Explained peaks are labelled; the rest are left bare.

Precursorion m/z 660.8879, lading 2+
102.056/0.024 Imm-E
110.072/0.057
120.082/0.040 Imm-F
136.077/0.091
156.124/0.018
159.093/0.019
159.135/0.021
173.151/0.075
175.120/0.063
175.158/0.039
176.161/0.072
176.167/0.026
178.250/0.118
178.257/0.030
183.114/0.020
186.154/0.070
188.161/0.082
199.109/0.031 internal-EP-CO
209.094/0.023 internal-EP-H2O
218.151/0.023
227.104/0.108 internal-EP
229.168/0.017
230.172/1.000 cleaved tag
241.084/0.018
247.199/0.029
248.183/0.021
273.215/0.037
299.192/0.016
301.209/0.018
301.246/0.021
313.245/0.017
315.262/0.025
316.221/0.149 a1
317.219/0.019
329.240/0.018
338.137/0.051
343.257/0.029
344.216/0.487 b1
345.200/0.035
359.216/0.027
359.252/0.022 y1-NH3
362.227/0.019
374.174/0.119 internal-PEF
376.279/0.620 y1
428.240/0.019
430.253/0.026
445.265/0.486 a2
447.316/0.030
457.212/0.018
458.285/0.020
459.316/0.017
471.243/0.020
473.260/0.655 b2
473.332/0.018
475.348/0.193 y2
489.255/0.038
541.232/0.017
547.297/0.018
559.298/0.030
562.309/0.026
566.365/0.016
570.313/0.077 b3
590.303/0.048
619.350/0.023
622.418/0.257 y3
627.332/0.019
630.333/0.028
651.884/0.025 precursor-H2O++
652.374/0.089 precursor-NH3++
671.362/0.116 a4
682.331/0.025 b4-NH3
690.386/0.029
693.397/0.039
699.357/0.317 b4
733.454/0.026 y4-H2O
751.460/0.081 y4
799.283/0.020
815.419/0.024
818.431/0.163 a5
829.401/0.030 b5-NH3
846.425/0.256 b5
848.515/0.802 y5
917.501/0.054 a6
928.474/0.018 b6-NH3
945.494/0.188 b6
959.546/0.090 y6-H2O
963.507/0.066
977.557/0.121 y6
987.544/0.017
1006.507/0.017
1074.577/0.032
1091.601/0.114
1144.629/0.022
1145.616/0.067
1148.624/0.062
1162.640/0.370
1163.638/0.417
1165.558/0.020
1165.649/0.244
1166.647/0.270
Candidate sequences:
  (+229.16)-NEPEFVK(+229.16), 0.99
Calculated monoisotopic mass: 1319.7491 Da
Precursor mass error: +9.2 ppm
Bond coverage: 6 of 6
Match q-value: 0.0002
Source protein: Phosphoglycerate kinase (pgk, B8FXW2)
Protein positions: 128-134
Taxon: Desulfitobacterium hafniense

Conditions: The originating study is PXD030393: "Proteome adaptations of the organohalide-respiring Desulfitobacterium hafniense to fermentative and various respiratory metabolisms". Sampled organism(s): Desulfitobacterium hafniense DCB-2. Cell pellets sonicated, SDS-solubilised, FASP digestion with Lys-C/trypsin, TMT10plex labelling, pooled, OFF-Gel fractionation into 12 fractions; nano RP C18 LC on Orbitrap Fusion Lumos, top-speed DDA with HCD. Sample details: strain: DCB-2; material: cells; extract: OFF-Gel peptide fraction; fraction: 01. Proteolysis was carried out with trypsin. Fragmentation: HCD; instrument: Orbitrap Fusion Lumos.